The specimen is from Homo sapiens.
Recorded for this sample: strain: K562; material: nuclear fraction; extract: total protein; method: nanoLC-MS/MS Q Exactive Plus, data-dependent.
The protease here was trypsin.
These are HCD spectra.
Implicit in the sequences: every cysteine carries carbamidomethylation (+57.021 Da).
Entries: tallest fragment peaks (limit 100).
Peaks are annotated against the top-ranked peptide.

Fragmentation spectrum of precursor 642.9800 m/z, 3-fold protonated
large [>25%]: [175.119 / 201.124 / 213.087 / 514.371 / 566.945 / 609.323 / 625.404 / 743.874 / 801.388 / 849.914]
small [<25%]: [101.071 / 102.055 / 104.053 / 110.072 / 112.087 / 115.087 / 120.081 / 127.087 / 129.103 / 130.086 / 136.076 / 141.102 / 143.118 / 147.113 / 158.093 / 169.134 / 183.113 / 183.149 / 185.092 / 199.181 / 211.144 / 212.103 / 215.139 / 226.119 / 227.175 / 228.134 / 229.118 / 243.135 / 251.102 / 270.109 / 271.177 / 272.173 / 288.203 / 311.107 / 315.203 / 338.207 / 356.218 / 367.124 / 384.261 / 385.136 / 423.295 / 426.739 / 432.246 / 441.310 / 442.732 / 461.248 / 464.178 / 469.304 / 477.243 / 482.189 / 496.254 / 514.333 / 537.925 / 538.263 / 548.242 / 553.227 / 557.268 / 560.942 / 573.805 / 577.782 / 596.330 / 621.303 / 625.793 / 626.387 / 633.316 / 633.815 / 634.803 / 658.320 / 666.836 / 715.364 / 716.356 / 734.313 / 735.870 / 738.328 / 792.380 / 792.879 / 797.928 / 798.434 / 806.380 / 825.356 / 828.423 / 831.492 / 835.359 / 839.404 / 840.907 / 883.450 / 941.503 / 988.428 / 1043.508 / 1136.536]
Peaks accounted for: 175.119 y1; 288.203 y2; 432.246 y6 2+; 573.805 y9 2+; 609.323 y10 2+; 666.836 y11 2+; 715.364 y12 2+; 743.874 y13 2+; 801.388 y14 2+; 849.914 y15 2+; 566.945 y15 3+; 229.118 b2; 158.093 y1-NH3; 271.177 y2-NH3; 658.320 y11-NH3 2+; 792.380 y14-H2O 2+; 792.879 y14-NH3 2+; 840.907 y15-H2O 2+; 201.124 a2; 183.149 int. LP-CO; 185.092 int. PD-CO; 211.144 int. LP; 213.087 int. PD; 270.109 int. PDG; 385.136 int. DGPD; 482.189 int. PDGPD; 553.227 int. PDGPDA; 101.071 immonium Q; 112.087 immonium R-NH3; 136.076 immonium Y
Candidates, best first:
- DLPDGPDAPADRQQYLR	very strong, 99%
Chemical formula: C82H127N25O29
Monoisotopic mass: 1925.9232 Da
Intensity explained: 63%
Bonds covered: 10 of 16
From protein: Synaptosomal-associated protein 29 (SNAP29, O95721)
Position in protein: 30-46
Order taken from the database: D1-L2, P9-D11, R12-Y15